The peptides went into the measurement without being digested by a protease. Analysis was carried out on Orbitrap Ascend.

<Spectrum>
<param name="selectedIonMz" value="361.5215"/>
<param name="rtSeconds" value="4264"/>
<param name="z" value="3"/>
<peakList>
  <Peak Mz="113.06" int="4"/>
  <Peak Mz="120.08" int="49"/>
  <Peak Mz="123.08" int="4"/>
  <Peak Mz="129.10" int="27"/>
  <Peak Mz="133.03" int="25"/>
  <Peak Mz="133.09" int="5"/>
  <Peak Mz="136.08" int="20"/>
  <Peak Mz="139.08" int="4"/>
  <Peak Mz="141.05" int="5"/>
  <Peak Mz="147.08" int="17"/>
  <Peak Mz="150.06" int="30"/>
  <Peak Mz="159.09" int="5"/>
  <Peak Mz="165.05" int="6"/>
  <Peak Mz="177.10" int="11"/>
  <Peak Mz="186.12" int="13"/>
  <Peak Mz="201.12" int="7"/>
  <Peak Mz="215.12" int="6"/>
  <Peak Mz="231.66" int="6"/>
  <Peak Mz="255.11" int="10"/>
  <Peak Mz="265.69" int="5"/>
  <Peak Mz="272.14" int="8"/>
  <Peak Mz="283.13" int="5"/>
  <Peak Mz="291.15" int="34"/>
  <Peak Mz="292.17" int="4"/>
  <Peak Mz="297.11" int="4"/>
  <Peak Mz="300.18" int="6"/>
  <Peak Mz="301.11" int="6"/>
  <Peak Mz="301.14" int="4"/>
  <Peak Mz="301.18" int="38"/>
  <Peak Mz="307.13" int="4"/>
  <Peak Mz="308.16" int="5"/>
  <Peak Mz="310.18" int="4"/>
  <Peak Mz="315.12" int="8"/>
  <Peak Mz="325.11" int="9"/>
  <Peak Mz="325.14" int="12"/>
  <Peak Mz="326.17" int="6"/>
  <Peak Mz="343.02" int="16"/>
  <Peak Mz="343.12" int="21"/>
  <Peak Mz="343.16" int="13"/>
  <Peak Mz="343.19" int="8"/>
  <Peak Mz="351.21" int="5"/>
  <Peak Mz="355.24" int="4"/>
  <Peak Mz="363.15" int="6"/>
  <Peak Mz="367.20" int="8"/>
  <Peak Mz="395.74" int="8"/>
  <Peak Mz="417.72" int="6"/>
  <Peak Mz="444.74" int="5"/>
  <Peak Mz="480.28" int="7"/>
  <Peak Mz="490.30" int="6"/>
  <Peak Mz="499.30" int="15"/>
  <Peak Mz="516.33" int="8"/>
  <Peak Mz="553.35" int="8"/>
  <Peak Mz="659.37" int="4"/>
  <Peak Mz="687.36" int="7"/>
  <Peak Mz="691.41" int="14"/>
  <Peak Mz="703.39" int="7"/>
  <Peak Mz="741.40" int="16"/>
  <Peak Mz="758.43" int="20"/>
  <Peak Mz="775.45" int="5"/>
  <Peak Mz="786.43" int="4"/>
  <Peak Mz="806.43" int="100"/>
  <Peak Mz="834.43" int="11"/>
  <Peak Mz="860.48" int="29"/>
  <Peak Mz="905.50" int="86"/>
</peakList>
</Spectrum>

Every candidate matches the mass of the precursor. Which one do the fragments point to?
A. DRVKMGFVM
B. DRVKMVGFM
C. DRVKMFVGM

Candidate A, DRVKMGFVM. Matched b and y ions stand at 6 for A, 4 for B and 3 for C.

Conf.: 0.99
Assignments:
806.43 → a7
120.08 → immonium F
150.06 → y1
499.30 → b4
177.10 → b3-H2O++
834.43 → b7
255.11 → b2-NH3
272.14 → b2
687.36 → b6
417.72 → b7++
659.37 → a6